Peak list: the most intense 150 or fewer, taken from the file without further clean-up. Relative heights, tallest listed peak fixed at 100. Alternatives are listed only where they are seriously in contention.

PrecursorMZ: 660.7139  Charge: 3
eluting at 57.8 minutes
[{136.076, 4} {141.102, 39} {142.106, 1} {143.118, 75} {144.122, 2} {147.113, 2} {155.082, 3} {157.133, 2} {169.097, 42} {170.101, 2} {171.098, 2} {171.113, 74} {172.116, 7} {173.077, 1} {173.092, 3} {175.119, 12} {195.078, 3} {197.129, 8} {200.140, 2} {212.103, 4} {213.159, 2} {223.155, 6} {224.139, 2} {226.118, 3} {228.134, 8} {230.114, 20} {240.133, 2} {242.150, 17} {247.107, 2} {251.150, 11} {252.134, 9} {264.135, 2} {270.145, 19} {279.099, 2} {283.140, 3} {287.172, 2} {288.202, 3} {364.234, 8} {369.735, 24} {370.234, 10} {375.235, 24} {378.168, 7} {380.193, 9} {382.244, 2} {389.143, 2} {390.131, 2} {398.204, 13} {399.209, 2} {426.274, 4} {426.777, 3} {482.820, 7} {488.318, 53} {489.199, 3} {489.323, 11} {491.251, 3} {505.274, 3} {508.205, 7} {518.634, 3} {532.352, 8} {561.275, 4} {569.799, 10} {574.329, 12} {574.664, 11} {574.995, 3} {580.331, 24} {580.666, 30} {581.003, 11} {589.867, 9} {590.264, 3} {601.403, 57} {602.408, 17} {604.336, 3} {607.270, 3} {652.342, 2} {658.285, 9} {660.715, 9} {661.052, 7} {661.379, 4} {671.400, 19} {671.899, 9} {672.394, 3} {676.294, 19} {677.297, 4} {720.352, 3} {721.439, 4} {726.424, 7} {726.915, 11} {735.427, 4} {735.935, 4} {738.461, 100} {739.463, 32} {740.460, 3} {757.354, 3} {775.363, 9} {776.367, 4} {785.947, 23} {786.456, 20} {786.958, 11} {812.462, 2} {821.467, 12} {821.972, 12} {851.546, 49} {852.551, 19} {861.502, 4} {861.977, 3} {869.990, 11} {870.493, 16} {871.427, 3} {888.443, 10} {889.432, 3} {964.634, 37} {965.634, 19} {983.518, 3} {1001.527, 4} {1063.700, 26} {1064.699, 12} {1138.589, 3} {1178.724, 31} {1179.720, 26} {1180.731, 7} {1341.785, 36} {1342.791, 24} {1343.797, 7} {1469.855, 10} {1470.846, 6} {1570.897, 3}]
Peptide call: GLAPATQYDVLIHILSLR [99%]
Formula: C91H150N24O25; Explained intensity: 86%; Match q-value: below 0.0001
Interpreted peaks:
| m/z | ion |
|---|---|
| 136.076 | Imm-Y |
| 141.102 | internal AP-CO |
| 142.106 | internal AP-CO isotope |
| 143.118 | a2 |
| 144.122 | a2 isotope |
| 155.082 | internal AT-H2O |
| 169.097 | internal AP |
| 170.101 | internal AP isotope |
| 171.113 | b2 |
| 172.116 | b2 isotope |
| 173.092 | internal AT |
| 175.119 | y1 |
| 212.103 | internal TQ-H2O |
| 213.159 | internal VL |
| 223.155 | internal IH-CO |
| 224.139 | b3-H2O |
| 230.114 | internal TQ |
| 240.133 | internal APA |
| 242.150 | b3 |
| 251.150 | internal IH |
| 252.134 | internal PAT-H2O |
| 270.145 | internal PAT |
| 279.099 | internal YD |
| 288.202 | y2 |
| 364.234 | internal LIH |
| 369.735 | y6++ |
| 370.234 | y6++ isotope |
| 375.235 | y3 |
| 378.168 | internal YDV |
| 398.204 | internal PATQ |
| 399.209 | internal PATQ isotope |
| 426.274 | y7++ |
| 426.777 | y7++ isotope |
| 482.820 | y8++ |
| 488.318 | y4 |
| 489.323 | y4 isotope |
| 491.251 | internal YDVL |
| 508.205 | internal TQYD |
| 532.352 | y9++ |
| 580.331 | y15+++ |
| 580.666 | y15+++ isotope |
| 581.003 | y15+++ 2nd isotope |
| 589.867 | y10++ |
| 601.403 | y5 |
| 602.408 | y5 isotope |
| 660.715 | precursor+++ |
| 661.052 | precursor+++ isotope |
| 671.400 | y11++ |
| 671.899 | y11++ isotope |
| 676.294 | internal PATQYD |
| 677.297 | internal PATQYD isotope |
| 721.439 | y6-NH3 |
| 726.424 | y12-H2O++ |
| 726.915 | y12-NH3++ |
| 735.427 | y12++ |
| 735.935 | y12++ isotope |
| 738.461 | y6 |
| 739.463 | y6 isotope |
| 740.460 | y6 2nd isotope |
| 785.947 | y13++ |
| 812.462 | y14-H2O++ |
| 821.467 | y14++ |
| 821.972 | y14++ isotope |
| 851.546 | y7 |
| 852.551 | y7 isotope |
| 869.990 | y15++ |
| 870.493 | y15++ isotope |
| 964.634 | y8 |
| 965.634 | y8 isotope |
| 1063.700 | y9 |
| 1064.699 | y9 isotope |
| 1178.724 | y10 |
| 1179.720 | y10 isotope |
| 1180.731 | y10 2nd isotope |
| 1341.785 | y11 |
| 1342.791 | y11 isotope |
| 1343.797 | y11 2nd isotope |
| 1469.855 | y12 |
| 1470.846 | y12 isotope |
| 1570.897 | y13 |

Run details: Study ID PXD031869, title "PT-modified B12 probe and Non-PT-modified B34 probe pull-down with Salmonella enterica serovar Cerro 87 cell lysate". The sample is from Salmonella enterica subsp. enterica serovar Cerro. Sample conditions: strain: Cerro 87; material: cell lysate pull-down; medium: LB; treatment: PT-modified DNA probe B12 pull-down. The protease used was trypsin. Instrument of acquisition: Q Exactive.